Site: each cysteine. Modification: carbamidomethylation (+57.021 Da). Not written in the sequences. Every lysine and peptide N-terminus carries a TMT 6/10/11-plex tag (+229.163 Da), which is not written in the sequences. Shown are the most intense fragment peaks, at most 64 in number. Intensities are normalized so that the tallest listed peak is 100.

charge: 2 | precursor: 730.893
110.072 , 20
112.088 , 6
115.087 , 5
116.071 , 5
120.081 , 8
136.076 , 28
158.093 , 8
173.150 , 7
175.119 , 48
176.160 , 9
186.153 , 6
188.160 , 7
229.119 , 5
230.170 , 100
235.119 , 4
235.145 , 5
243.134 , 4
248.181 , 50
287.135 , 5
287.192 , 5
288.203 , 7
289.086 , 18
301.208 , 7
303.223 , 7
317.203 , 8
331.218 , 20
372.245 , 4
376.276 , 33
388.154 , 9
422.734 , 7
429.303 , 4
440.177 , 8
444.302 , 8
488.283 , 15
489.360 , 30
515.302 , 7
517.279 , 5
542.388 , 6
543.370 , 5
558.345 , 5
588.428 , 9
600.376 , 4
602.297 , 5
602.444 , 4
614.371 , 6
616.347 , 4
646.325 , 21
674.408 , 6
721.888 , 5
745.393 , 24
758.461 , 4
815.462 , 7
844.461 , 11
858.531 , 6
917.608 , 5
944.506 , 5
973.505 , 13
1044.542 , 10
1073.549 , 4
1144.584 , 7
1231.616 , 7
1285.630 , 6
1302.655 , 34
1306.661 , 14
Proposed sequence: SAEEVVEALER (99%)
Molecular formula: C59[13C]4H106N15[15N]O23
Theoretical neutral mass: 1459.7721 Da
Intensity explained: 39%
Bonds covered: 9 of 10
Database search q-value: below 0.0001
From protein: DNA-directed RNA polymerase subunit alpha (rpoA, Q31L30)
Protein positions: 288-298
Species: Synechococcus elongatus
Neutral mass: 1459.771 Da
Peak labels:
immonium R-NH3: 112.088
y1-NH3: 158.093
y1: 175.119
cleaved tag: 230.170
y2-NH3: 287.135
b1: 317.203
y4: 488.283
b3: 517.279
b4: 646.325
parent-H2O^2: 721.888
b5: 745.393
y7: 815.462
b6: 844.461
y8: 944.506
b7: 973.505
b8: 1044.542
y9: 1073.549
y10: 1144.584

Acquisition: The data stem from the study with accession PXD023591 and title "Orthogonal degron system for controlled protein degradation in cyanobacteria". The biological material was derived from Synechococcus elongatus PCC 7942 = FACHB-805. Experimental condition: strain: PCC 7942; method: TMT labelling, nanoLC-MS/MS Q Exactive HF-X, HCD DDA; mixed conditions: uninduced, 2 h induced, 4 h induced degron system (3 replicates each). Proteins were proteolysed with trypsin.